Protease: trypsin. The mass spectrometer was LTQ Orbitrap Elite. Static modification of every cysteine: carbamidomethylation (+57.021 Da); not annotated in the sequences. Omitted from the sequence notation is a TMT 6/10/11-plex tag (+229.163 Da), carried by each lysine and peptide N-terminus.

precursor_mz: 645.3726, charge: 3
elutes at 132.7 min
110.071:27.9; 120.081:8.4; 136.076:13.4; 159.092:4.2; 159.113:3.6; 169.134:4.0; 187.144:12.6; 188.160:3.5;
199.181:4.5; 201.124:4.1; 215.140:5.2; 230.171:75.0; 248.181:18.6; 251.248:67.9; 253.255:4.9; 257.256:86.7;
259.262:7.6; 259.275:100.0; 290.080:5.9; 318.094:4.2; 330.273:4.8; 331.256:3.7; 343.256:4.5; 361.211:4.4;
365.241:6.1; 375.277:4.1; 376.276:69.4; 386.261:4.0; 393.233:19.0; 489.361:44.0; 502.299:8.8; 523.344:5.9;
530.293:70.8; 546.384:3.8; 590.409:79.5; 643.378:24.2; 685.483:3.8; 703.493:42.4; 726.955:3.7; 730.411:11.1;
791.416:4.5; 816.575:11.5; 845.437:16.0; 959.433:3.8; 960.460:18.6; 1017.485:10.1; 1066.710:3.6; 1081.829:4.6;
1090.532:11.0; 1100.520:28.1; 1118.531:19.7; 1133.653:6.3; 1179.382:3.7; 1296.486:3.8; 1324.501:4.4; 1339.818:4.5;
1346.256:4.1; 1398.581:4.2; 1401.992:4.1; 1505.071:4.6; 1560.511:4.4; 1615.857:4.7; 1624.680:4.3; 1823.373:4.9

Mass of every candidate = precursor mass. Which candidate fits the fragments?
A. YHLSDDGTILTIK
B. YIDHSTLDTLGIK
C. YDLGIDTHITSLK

Option A, YHLSDDGTILTIK.

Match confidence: 0.99
Matched peaks: y1 at 376.276, y2 at 489.361, y3 at 590.409, y4 at 703.493, y5 at 816.575, b1 at 393.233, b2 at 530.293, b3 at 643.378, b4 at 730.411, b5 at 845.437, b6 at 960.460, b7 at 1017.485, b8 at 1118.531, y4-H2O at 685.483, b8-H2O at 1100.520, a1 at 365.241, a2 at 502.299, a8 at 1090.532, int(TI-CO) at 187.144, int(LS) at 201.124, int(TI) at 215.140, int(SDD) at 318.094, H immonium at 110.071, Y immonium at 136.076, cleaved tag at 230.171